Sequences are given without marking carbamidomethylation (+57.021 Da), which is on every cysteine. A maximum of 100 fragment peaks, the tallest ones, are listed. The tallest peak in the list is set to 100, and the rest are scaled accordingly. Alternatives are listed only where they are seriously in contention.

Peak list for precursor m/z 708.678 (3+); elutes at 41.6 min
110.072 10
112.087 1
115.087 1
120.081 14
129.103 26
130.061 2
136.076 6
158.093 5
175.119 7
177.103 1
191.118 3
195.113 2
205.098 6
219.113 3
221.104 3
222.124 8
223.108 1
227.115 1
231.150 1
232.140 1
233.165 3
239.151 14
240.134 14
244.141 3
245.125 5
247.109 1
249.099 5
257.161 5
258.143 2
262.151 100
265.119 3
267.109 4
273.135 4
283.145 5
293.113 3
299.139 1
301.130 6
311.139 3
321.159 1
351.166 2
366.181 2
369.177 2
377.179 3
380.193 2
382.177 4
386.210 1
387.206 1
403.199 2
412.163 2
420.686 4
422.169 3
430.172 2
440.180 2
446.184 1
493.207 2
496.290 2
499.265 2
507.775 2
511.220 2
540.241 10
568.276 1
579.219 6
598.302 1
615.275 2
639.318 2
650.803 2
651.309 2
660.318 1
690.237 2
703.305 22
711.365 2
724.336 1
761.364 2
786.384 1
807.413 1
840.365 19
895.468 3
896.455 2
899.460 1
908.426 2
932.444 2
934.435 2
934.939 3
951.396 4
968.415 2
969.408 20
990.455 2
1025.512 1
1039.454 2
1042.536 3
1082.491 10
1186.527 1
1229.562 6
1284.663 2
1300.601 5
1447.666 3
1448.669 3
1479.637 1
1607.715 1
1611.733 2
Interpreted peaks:
ion	m/z
y1 +R	175.119
y2 +S	262.151
y3 +D	377.179
y4 +Y	540.241
y5 +Y	703.305
y6 +H	840.365
y6++	420.686
y7 +E	969.408
y8 +I	1082.491
y9 +F	1229.562
y10 +A	1300.601
y10++	650.803
y11 +F	1447.666
y11++	724.336
y14++ +KEY	934.435
b2 +KQ	257.161
b7	895.468
b8 +F	1042.536
b10 +IE	1284.663
b11++ +H	711.365
y1-NH3	158.093
y2-H2O	244.141
y2-NH3	245.125
y7-H2O	951.396
b2-H2O	239.151
b2-NH3	240.134
b4-H2O	496.290
b8-NH3	1025.512
int FA-CO	191.118
int FA	219.113
int EH-H2O	249.099
int KE	258.143
int EY-CO	265.119
int EH	267.109
int HY-CO	273.135
int YF-CO	283.145
int EY	293.113
int HY	301.130
int YF	311.139
int FAF	366.181
int IEH	380.193
int YFA	382.177
int EHY-H2O	412.163
int EYF-H2O	422.169
int EHY	430.172
int EYF	440.180
int EYFA	511.220
int KEYF	568.276
int HYYD	579.219
imm(H)	110.072
imm(R-NH3)	112.087
imm(F)	120.081
imm(Y)	136.076
y10++ iso1	651.309
y14++ iso1	934.939
y11 iso1	1448.669
Peptide matches: {"KQKEYFAFIEHYYDSR": 0.99}
Modified residues: none
Calculated mass: 2123.0112 Da
Intensity explained: 78%
Source protein: TBC1 domain family member 22A (TBC1D22A, Q8WUA7)
Residues: 253-268
Taxon: Homo sapiens
Neutral mass: 2123.012 Da

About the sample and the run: Origin (species): Homo sapiens. enzyme=trypsin. The method of fragmentation was HCD.